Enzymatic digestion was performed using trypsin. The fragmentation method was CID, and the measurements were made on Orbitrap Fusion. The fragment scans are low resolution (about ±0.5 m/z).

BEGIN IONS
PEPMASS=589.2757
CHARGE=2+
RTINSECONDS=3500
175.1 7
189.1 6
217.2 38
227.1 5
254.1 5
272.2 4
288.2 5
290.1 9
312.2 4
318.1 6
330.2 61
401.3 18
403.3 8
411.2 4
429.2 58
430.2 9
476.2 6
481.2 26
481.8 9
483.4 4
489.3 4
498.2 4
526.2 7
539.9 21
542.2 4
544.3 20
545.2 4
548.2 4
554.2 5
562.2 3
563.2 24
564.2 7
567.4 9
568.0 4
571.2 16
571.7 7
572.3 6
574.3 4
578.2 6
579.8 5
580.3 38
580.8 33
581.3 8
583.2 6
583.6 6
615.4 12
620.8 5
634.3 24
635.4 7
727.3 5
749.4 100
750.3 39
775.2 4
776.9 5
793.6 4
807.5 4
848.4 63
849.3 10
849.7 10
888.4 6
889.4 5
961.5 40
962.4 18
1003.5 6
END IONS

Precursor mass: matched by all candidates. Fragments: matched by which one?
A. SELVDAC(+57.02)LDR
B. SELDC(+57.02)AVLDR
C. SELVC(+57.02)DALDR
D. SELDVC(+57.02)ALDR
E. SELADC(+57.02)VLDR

The answer is A. b and y ions that find a matching peak: 18 for A, 11 for B, 13 for C, 14 for D and 13 for E.

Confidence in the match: very strong, 99%
Marked peaks: 749.4 is y6; 848.4 is y7; 330.2 is b3; 429.2 is b4; 961.5 is y8; 750.3 is y6 iso1; 580.3 is prec-H2O^2+; 217.2 is b2; 481.2 is y8^2+; 634.3 is y5; 563.2 is y4; 544.3 is b5; 401.3 is a4; 962.4 is y8 iso1; 615.4 is b6; 849.3 is y7 iso1; 290.1 is y2; 430.2 is b4 iso1; 403.3 is y3; 635.4 is y5 iso1; 564.2 is y4 iso1; 175.1 is y1; 526.2 is b5-H2O; 1003.5 is b9; 189.1 is a2; 888.4 is b8; 272.2 is y2-H2O; 312.2 is b3-H2O; 775.2 is b7; 411.2 is b4-H2O